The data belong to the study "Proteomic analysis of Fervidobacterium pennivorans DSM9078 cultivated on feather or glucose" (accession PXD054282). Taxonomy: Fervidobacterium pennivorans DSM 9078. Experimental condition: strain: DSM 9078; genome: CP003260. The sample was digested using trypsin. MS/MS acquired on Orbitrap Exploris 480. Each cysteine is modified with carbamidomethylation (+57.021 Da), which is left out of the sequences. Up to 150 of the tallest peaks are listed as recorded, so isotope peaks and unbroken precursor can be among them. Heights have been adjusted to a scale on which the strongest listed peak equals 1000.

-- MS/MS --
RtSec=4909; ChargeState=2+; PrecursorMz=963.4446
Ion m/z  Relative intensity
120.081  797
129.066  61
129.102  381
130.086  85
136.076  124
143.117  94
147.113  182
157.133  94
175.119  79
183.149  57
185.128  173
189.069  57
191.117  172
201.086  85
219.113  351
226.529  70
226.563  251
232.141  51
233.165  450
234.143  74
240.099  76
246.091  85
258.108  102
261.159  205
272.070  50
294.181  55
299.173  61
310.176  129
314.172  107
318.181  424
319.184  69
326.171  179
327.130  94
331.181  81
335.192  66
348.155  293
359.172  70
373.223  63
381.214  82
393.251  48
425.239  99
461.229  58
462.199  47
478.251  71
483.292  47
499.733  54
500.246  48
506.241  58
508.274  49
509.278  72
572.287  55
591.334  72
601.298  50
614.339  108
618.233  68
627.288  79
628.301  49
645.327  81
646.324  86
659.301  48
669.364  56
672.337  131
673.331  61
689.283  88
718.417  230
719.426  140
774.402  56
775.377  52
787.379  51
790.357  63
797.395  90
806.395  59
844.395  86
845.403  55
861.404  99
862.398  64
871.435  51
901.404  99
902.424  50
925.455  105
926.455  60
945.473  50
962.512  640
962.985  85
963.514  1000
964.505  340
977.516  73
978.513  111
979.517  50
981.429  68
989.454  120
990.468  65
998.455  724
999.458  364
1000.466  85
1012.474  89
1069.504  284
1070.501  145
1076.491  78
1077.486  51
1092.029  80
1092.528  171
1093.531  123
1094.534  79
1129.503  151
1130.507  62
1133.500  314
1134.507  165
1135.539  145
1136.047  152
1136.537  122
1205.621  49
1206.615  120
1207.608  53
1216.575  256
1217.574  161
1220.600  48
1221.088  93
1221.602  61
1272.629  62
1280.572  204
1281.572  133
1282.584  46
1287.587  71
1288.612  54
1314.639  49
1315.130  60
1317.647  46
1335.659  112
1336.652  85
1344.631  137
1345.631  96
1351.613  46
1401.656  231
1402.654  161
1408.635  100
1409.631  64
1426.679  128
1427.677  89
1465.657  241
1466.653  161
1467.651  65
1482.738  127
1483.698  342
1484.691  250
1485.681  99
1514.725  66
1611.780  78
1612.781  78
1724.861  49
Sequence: FAELGGAFGSGAAYTM(ox)FGR
Est. probability: 0.99
PTMs: oxidation on M16 | Formula: C87H124N22O26S | Precursor error: -1.6 ppm | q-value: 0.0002 | Species: Fervidobacterium pennivorans | Neutral mass: 1924.875 Da
Fragment matches: {"120.081": "immonium F", "219.113": "b2", "1133.500": "y11", "348.155": "b3", "1069.504": "y11-64", "1216.575": "y12-64", "1465.657": "y15", "1401.656": "y15-64", "1280.572": "y12", "191.117": "a2", "1134.507": "y11 isotope", "1466.653": "y15 isotope", "1217.574": "y12-64 isotope", "1402.654": "y15-64 isotope", "1070.501": "y11-64 isotope", "1344.631": "y14-64", "1281.572": "y12 isotope", "136.076": "immonium Y", "989.454": "y9", "314.172": "AEL internal", "925.455": "y9-64", "1408.635": "y14", "861.404": "y7", "1345.631": "y14-64 isotope", "797.395": "y7-64", "646.324": "b7", "627.288": "y5", "175.119": "y1", "1076.491": "y10", "1467.651": "y15 2nd isotope", "1409.631": "y14 isotope", "790.357": "y6", "299.173": "LGGA internal", "926.455": "y9-64 isotope", "775.377": "b8-18", "232.141": "y2", "1077.486": "y10 isotope", "628.301": "b7-18", "500.246": "b5-18", "1351.613": "y13", "1282.584": "y12 2nd isotope"}
Probably mixed in: FLGMGISGGSEGALKGPSLMPGGDYQAYK [z=3] - y1 147.113, b2 261.159, y2 310.176, b3 318.181, y3 381.214, b5 506.241, y5 672.337, y8 901.404, y9 998.455, y10 1129.503, y14 1483.698, y15 1611.780, y16 1724.861